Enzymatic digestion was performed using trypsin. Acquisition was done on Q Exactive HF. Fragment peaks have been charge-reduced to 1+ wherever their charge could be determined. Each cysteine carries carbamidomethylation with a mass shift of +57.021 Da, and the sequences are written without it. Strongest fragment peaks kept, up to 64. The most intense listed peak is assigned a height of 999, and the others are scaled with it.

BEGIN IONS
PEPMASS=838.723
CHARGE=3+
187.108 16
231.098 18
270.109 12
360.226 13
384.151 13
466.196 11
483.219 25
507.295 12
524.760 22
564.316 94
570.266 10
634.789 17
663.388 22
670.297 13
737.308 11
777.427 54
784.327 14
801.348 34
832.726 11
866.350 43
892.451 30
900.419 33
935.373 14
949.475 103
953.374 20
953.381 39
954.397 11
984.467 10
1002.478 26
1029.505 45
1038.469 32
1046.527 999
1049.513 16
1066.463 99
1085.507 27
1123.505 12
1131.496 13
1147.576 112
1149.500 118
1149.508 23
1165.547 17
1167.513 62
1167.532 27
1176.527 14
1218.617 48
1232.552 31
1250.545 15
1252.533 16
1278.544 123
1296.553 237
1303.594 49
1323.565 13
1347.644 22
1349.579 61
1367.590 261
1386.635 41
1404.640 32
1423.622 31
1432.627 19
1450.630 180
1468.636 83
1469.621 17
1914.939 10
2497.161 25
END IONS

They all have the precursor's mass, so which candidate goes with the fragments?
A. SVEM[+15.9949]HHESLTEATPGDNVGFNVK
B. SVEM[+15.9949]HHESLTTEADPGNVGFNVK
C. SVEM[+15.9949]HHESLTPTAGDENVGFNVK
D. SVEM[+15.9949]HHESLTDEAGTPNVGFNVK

A. Matched fragment ions of the b and y series: 21 for A, 16 for B, 13 for C and 13 for D.

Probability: 98%
Annotated peaks:
360.226 y3
507.295 y4
564.316 y5
663.388 y6
777.427 y7
892.451 y8
949.475 y9
1046.527 y10
1147.576 y11
1218.617 y12
1347.644 y13
1914.939 y18
187.108 b2
737.308 b6
866.350 b7
953.381 b8
1066.463 b9
1167.513 b10
1296.553 b11
1367.590 b12
1468.636 b13
1029.505 y10-NH3
935.373 b8-H2O
1149.500 b10-H2O
1232.552 b11-CH4SO
1278.544 b11-H2O
1303.594 b12-CH4SO
1349.579 b12-H2O
1404.640 b13-CH4SO
1450.630 b13-H2O
1038.469 a9
832.726 p-H2O 3+
231.098 int TE
270.109 int PGD
384.151 int PGDN
483.219 int PGDNV